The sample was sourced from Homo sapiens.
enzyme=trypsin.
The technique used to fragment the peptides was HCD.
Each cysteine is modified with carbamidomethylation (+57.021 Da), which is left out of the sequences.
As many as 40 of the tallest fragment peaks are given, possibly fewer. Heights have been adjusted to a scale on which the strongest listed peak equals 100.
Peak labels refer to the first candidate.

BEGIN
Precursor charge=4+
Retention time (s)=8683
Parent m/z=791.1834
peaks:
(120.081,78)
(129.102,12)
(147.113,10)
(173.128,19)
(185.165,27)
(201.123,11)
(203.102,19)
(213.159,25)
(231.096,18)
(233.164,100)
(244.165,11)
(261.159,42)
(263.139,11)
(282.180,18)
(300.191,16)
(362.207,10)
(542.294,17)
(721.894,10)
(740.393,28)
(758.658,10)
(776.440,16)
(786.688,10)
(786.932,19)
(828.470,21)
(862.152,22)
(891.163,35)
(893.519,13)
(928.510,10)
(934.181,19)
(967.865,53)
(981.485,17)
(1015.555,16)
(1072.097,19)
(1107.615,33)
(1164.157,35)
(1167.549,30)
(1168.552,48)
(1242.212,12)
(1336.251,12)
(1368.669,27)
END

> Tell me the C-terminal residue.
Lysine (K)

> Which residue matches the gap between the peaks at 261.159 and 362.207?
The gap comes to 101.048. The residue that fits is threonine (T), residue mass 101.048.

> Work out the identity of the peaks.
- y1 +K, 147.113
- y2 +P, 244.165
- y5 +PNS, 542.294
- y7 +PT, 740.393
- y16^2, 893.519
- y18^2 +ED, 1015.555
- y19^2 +L, 1072.097
- y20^2 +A, 1107.615
- y21^2 +L, 1164.157
- y21^3, 776.440
- y23^2 +GV, 1242.212
- y23^3, 828.470
- y24^3 +T, 862.152
- y25^2 +S, 1336.251
- y25^3, 891.163
- y26^3 +E, 934.181
- y27^3 +T, 967.865
- b2 +LF, 261.159
- b3 +T, 362.207
- y1-H2O, 129.102
- y5-NH3^2, 263.139
- a2, 233.164
- prec-H2O^4, 786.688
- prec-NH3^4, 786.932
- internal VL-CO, 185.165
- internal TE-CO, 203.102
- internal VL, 213.159
- internal TE, 231.096
- imm(F), 120.081

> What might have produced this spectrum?
LFTESTGVLALEDKELGRVILHPTPNSPK (confidence 99%)

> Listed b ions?
b2 and b3.

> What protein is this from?
Calcium-dependent secretion activator 1 (CADPS, Q9ULU8), residues 462 to 490.